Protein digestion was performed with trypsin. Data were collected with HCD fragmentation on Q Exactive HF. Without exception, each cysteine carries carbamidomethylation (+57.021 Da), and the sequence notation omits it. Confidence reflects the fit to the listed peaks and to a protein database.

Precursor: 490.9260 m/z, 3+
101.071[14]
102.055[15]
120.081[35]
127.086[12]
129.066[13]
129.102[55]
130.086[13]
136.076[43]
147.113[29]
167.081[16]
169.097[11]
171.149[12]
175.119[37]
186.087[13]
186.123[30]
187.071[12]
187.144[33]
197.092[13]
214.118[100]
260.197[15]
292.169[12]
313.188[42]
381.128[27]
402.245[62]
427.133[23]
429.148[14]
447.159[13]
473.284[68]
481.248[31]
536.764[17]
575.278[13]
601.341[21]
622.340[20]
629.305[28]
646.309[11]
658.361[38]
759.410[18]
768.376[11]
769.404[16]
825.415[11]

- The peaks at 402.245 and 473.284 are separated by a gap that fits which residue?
  The match is alanine (A): gap 71.039, residue mass 71.037.

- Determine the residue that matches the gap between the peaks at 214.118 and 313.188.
  The two peaks differ by 99.070; this matches valine (V), residue mass 99.068.

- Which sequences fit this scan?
  1. VNVVGGGETGQAGAVR 99%

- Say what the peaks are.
  - 214.118: b2
- 473.284: y5
- 402.245: y4
- 313.188: b3
- 658.361: y7
- 175.119: y1
- 186.123: a2
- 601.341: y6
- 759.410: y8
- 102.055: imm. E
- 101.071: imm. Q
- 129.066: internal AG
- 197.092: b2-NH3
- 186.087: internal GQ
- 187.071: internal GE

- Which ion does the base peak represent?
  m/z 214.118 = b2; the first 2 residues (VN), charge 1+.

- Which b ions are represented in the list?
  b2 and b3.

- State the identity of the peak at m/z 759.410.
  The peak at m/z 759.410 is the ion y8, which here means the last 8 residues (TGQAGAVR), charge 1+.